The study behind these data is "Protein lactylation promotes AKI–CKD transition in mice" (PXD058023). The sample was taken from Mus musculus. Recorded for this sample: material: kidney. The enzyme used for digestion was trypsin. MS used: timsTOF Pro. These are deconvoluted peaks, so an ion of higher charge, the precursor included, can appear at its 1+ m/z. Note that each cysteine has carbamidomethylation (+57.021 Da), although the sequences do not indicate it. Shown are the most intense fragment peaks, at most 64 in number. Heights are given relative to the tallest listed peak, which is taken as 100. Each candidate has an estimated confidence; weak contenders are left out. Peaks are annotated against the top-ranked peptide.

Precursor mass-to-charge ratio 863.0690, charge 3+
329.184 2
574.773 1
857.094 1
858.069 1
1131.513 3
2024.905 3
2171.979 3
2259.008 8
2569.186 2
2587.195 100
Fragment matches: 574.773 (y10++), 2024.905 (y18), 2171.979 (y19), 2259.008 (y20), 329.184 (b2), 1131.513 (y10-NH3), 2587.195 (precursor)
Possible peptides:
- NK[+86.0368]SFGSAQEFAWAHDSSEYAIR	low
Observed mass: 2586.185 Da